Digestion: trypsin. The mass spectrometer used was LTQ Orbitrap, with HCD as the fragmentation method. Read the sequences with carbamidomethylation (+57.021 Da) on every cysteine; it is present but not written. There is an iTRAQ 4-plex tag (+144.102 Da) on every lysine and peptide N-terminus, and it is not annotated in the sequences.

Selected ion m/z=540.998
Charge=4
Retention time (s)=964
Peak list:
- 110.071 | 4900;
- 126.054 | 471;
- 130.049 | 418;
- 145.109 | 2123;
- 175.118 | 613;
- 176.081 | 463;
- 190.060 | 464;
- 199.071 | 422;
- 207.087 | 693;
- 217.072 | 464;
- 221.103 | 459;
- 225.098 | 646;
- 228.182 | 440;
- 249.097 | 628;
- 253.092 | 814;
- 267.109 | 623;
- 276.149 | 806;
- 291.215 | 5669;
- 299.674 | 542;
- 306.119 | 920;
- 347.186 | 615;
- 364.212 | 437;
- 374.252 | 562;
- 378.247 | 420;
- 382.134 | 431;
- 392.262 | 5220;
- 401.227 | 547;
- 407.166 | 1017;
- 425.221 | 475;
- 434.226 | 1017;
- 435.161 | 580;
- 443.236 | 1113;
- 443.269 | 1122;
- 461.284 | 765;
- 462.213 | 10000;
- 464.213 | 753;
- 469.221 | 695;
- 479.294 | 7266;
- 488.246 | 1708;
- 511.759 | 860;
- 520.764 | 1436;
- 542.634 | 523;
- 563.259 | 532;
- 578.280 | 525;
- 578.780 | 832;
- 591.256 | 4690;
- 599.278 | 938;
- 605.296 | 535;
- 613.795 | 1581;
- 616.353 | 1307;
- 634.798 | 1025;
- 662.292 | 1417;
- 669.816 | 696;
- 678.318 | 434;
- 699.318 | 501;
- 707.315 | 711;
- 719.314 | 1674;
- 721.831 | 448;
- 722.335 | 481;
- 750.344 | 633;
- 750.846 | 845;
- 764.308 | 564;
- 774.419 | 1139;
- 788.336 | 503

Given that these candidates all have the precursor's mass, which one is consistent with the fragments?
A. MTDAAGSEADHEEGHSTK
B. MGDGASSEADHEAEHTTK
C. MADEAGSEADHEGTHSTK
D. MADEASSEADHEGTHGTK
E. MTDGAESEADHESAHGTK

Option C.

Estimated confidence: high
Fragment annotation: 110.071 (immonium H), 145.109 (tag ion), 207.087 (internal-HS-H2O), 225.098 (internal-HS), 249.097 (internal-HE-H2O), 253.092 (internal-DH), 267.109 (internal-HE), 276.149 (b1), 291.215 (y1), 299.674 (y4-H2O++), 347.186 (b2), 374.252 (y2-H2O), 382.134 (internal-DHE), 392.262 (y2), 461.284 (y3-H2O), 462.213 (b3), 479.294 (y3), 511.759 (y8-H2O++), 520.764 (y8++), 563.259 (a4), 578.280 (y9++), 591.256 (b4), 613.795 (y10++), 616.353 (y4), 662.292 (b5), 678.318 (y11++), 719.314 (b6), 721.831 (y12++), 722.335 (y12++ 13C), 750.344 (y13++), 750.846 (y13++ 13C), 764.308 (b14-H2O++), 774.419 (y6), 788.336 (b7-H2O)